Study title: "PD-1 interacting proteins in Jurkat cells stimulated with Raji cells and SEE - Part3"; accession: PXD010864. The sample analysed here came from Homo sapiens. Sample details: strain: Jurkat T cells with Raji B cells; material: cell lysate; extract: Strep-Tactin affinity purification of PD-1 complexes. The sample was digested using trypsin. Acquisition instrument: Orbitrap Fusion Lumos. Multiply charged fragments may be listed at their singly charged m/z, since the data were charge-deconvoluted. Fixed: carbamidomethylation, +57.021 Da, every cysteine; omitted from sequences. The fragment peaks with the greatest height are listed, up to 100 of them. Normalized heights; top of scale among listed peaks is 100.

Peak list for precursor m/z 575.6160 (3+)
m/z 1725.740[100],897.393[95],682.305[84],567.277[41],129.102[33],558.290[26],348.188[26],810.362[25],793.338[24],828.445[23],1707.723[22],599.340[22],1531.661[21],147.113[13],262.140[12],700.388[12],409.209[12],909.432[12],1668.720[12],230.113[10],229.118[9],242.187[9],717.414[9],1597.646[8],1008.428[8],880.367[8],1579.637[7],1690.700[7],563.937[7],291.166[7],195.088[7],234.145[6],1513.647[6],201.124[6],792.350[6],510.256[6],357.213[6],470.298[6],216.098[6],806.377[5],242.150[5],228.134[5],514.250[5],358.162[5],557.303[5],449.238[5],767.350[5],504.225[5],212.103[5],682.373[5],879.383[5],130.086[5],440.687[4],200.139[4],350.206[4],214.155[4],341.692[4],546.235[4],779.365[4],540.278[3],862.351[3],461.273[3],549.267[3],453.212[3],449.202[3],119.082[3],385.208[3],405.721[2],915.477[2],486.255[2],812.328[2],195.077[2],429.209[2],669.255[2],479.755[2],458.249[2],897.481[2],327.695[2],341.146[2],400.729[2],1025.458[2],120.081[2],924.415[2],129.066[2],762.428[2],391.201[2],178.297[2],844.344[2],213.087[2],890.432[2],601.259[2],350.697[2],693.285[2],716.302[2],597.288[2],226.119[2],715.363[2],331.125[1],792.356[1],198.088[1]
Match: RSCMPHQQTPNQIK
Match confidence: 75%
Next best: none of these (25%)
Peak labels: y1-H2O (129.10); y1-NH3 (130.09); y1 (147.11); y2-H2O (242.19); y6-H2O(2+) (341.69); y6(2+) (350.70); y7-H2O(2+) (405.72); b7-NH3(2+) (440.69); b7(2+) (449.20); b8-H2O(2+) (504.23); y5 (599.34); y6-H2O (682.37); y6 (700.39); y7 (828.45); b7-H2O (879.38); b7-NH3 (880.37); b7 (897.39); b8-NH3 (1008.43); b8 (1025.46)